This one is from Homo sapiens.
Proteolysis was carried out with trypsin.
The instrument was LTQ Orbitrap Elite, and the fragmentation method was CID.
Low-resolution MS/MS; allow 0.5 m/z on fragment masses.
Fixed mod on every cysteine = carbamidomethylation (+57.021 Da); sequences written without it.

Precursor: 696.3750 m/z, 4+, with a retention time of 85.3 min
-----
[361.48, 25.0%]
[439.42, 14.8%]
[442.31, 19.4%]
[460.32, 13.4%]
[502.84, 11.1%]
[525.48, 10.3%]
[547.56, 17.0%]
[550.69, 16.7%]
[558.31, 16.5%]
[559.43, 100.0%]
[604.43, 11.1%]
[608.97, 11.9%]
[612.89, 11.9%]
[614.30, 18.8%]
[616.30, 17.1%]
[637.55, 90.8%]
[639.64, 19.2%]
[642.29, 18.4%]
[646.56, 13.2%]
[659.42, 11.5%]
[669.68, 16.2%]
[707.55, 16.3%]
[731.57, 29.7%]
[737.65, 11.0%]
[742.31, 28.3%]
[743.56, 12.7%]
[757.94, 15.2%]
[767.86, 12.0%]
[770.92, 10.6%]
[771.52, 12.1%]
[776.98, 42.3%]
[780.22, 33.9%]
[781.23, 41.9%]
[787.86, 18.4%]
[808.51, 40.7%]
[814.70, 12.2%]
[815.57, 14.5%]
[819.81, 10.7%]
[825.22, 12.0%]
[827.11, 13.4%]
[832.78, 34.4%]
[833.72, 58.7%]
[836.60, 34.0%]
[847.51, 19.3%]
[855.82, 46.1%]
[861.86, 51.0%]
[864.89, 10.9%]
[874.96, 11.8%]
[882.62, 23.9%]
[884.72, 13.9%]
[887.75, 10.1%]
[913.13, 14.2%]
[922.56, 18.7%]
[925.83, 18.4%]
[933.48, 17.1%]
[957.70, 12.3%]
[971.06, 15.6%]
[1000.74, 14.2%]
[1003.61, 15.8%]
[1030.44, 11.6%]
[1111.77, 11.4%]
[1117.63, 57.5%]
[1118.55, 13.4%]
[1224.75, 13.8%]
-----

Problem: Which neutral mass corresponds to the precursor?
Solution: The neutral mass is 2781.471 Da, from (m/z − 1.00728) × 4.

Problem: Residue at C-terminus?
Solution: Arginine, R.

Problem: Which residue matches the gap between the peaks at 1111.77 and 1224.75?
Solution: With a residue mass of 113.08, leucine or isoleucine (L/I) matches the gap of 112.98.

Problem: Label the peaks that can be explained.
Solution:
y4-H2O+: 442.31
y4+: 460.32
y5+: 559.43
y13++: 731.57
b15++: 776.98
y14++: 780.22
y23+++: 832.78
b16++: 833.72
y7+ or y15++: 836.60
y24+++: 861.86
b9+ or y25-H2O+++: 884.72
b18++: 925.83
y8+: 933.48
y9-NH3+: 1003.61
b11+: 1111.77
y10+: 1117.63
y10+ iso1: 1118.55
b12+: 1224.75

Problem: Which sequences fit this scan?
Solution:
* LSSPAVITDKVIPACLPSPNYVVADR: 0.99

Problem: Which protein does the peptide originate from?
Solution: Plasminogen (PLG, P00747), residues 671 to 696.

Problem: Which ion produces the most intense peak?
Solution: The ion y5+ accounts for m/z 559.43: the last 5 residues (VVADR), charge 1+.